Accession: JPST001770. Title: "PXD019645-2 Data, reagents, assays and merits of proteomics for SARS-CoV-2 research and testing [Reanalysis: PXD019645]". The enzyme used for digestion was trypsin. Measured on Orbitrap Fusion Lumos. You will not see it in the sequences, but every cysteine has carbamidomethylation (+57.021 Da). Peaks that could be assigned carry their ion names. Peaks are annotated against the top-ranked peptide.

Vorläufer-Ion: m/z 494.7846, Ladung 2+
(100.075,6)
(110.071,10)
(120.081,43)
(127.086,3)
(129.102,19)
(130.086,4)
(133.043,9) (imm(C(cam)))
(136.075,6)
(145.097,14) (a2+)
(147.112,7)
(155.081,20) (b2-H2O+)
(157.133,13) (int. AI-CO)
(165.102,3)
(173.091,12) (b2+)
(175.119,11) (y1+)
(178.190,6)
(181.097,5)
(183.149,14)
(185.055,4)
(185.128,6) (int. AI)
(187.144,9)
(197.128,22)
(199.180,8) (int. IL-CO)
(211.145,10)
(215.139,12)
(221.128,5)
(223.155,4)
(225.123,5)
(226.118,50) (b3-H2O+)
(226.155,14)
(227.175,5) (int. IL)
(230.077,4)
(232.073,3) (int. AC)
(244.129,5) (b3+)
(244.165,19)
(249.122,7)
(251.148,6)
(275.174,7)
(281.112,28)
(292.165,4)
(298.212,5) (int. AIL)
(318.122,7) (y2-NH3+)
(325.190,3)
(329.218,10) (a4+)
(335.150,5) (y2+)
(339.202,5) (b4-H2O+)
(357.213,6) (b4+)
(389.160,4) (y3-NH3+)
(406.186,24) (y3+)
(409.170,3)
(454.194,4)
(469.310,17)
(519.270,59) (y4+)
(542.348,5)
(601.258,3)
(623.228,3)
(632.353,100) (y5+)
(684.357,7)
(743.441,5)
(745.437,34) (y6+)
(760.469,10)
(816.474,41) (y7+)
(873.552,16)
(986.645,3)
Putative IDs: {"ATAILLACR": "99%"}
Mods: only the fixed ones
Error: +1.1 ppm
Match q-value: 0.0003
Measured neutral mass: 987.555 Da
Residues the ladder does not order: A1-T2